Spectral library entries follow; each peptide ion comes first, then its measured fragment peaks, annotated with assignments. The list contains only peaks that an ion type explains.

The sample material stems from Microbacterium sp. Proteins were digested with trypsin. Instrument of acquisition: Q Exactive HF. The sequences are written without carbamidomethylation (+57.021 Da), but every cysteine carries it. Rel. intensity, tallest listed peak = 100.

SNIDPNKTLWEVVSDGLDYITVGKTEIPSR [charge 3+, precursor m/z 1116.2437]
315.1687 (10) = b3
340.1983 (29) = int. PNK
359.2044 (84) = y3
430.1954 (29) = b4
472.2900 (32) = y4
601.3351 (7) = y5
702.3794 (42) = y6
740.4124 (8) = int. PNKTLW
830.4730 (20) = y7
870.4437 (20) = b8
887.4956 (100) = y8
983.5232 (35) = b9
986.5645 (35) = y9
1087.6107 (87) = y10
1169.6036 (8) = b10
1170.6115 (9) = b10 M+1
1200.7053 (46) = y11
1298.6282 (18) = b11
1363.7694 (32) = y12
1397.7137 (23) = b12
1478.7841 (37) = y13
1479.7827 (40) = y13 M+1
1496.7769 (26) = b13
1497.7754 (28) = b13 M+1
1648.8905 (10) = y15
1850.9266 (21) = y17
1851.9398 (26) = b17-NH3
Estimated confidence: 0.99

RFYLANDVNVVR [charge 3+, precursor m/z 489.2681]
112.0872 (4) = immonium R-NH3
120.0810 (100) = immonium F
136.0758 (75) = immonium Y
157.1333 (3) = int. LA-CO
175.1192 (37) = y1
185.1286 (4) = int. LA
186.0871 (4) = int. AN
214.1199 (4) = int. VN
230.0780 (6) = int. ND
257.1632 (4) = y2-NH3
274.1880 (10) = y2
283.1429 (54) = int. FY-CO
311.1392 (13) = int. FY
467.2410 (16) = b3
487.3000 (44) = y4
552.3318 (5) = a4
580.3242 (20) = b4
586.3704 (5) = y5
623.3697 (4) = a5
651.3625 (12) = b5
765.4067 (4) = b6
880.4293 (20) = b7
Estimated confidence: 0.99

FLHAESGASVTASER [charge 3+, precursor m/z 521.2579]
110.0714 (28) = immonium H
120.0809 (10) = immonium F
145.0609 (6) = int. SG
145.0972 (7) = int. TA-CO
173.0932 (6) = int. TA
175.1195 (36) = y1
209.1024 (7) = int. HA
391.1940 (38) = y3
398.2194 (19) = b3
462.2323 (40) = y4
563.2782 (100) = y5
598.2996 (8) = b5
662.3479 (8) = y6
749.3780 (7) = y7
813.3872 (20) = b8
882.4083 (24) = b9-H2O
900.4193 (9) = b9
Estimated confidence: 0.99

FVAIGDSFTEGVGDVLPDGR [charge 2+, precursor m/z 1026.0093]
157.1331 (22) = int. AI-CO
175.1190 (14) = y1
185.1282 (6) = int. AI
219.1491 (42) = a2
232.1407 (100) = y2
247.1444 (83) = b2
318.1809 (78) = b3
357.1750 (7) = int. AIGD
444.2206 (88) = y4
557.3036 (26) = y5
656.3732 (25) = y6
828.4166 (39) = y8
927.4918 (7) = y9
984.5047 (37) = y10
1113.5553 (12) = y11
1214.6102 (27) = y12
1361.6697 (5) = y13
1448.6976 (13) = y14
1563.7317 (6) = y15
1620.7410 (22) = y16
Estimated confidence: 0.99

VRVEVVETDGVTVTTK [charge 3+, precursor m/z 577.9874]
120.0809 (51) = b2-NH3++
129.1024 (100) = y1-H2O
130.0864 (15) = y1-NH3
147.1125 (38) = y1
173.1288 (53) = int. VT-CO
201.1237 (29) = int. VT
229.1176 (13) = int. VE
248.1599 (10) = y2
331.1983 (44) = y3-H2O
349.2080 (38) = y3
484.2897 (36) = b4
549.3241 (51) = y5
583.3569 (75) = b5
682.4272 (61) = b6
705.4144 (37) = y7
811.4729 (42) = b7
820.4418 (31) = y8
921.4857 (13) = y9
Estimated confidence: 0.98